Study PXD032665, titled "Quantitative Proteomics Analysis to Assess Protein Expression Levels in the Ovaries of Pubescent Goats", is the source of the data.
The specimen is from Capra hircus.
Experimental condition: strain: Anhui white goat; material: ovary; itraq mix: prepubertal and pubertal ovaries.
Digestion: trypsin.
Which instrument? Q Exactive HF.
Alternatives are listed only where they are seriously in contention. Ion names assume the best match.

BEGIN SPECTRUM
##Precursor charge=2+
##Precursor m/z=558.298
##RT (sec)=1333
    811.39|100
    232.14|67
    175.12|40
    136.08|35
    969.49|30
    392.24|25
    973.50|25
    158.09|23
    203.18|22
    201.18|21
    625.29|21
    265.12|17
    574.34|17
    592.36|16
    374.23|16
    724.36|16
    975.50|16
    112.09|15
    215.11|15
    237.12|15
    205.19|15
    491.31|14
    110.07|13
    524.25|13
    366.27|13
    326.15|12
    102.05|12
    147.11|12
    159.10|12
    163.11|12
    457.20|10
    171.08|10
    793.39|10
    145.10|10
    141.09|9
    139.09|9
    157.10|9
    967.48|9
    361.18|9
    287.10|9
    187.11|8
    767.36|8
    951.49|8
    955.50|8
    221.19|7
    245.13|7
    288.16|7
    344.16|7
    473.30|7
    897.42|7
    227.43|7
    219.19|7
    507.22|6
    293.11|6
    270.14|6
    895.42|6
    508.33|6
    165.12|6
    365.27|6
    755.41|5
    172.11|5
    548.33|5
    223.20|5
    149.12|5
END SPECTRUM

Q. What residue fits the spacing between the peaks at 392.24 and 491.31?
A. Measured gap 99.07 versus residue mass 99.07: a match to valine (V).

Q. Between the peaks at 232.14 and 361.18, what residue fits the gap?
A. That is a gap of 129.04, so it matches glutamate (E) (residue mass 129.04).

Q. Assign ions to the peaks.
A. y1 (175.12) | y2 (232.14) | y3 (361.18) | y4 (524.25) | y5 (625.29) | y6 (724.36) | b1 (392.24) | b2 (491.31) | b3 (592.36) | y1-17 (158.09) | y2-17 (215.11) | y3-17 (344.16) | y4-17 (507.22) | b2-18 (473.30) | b3-18 (574.34) | E immonium (102.05) | R-17 immonium (112.09) | Y immonium (136.08)

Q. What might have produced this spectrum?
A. (+304.21)-SVTYEGR
Conf.: 99%

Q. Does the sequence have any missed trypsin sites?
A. Missed sites: 0.

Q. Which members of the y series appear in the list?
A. y1, y2, y3, y4, y5 and y6.

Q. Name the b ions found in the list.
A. b1, b2 and b3.

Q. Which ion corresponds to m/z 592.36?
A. The peak at m/z 592.36 is assigned to b3, which represents the first 3 residues (SVT), charge 1+.